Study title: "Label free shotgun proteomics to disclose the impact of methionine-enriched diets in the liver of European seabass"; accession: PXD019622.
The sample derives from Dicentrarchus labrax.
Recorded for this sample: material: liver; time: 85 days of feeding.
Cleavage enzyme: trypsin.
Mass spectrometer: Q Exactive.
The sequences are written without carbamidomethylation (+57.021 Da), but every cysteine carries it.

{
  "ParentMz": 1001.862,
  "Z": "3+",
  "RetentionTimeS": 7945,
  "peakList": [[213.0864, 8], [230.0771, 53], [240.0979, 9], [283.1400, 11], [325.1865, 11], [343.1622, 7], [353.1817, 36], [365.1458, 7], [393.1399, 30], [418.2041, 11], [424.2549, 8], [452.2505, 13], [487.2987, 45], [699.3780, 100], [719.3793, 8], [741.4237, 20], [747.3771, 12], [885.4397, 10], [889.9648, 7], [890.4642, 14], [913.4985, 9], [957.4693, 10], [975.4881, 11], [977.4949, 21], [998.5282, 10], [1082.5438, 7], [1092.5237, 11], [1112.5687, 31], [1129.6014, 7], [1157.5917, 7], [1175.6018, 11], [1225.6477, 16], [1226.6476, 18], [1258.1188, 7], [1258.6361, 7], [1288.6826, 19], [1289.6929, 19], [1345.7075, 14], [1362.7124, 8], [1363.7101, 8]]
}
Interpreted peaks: y7 at 699.3780 | y5 at 487.2987 | b3 at 353.1817 | y11 at 1112.5687 | b12 isotope at 1289.6929 | b12 at 1288.6826 | y12 isotope at 1226.6476 | y12 at 1225.6477 | b13 at 1345.7075 | b17(2+) isotope at 890.4642 | b4 at 452.2505 | b7 at 747.3771 | int GPQ at 283.1400 | b9 at 975.4881 | a3 at 325.1865 | b11 at 1175.6018 | y9 at 885.4397 | y10 at 998.5282 | b9-H2O at 957.4693 | b2 at 240.0979 | a4 at 424.2549 | y13 isotope at 1363.7101 | int DP at 213.0864 | y13 at 1362.7124 | a7 at 719.3793 | b17(2+) at 889.9648 | b11-H2O at 1157.5917
Top candidate: [-17.0265]-QQLVSAHLDSLLGPQAHINLADPDGALAR (secure, 99%)
Modified residues: cyclisation to pyroglutamate on the N-terminus | Chemical formula: C131H211N39O42 | Share of listed intensity explained: 71% | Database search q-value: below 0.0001 | Protein match: Dynactin 2 (p50) (dctn2, A0A8C4FBU0) | Species: Dicentrarchus labrax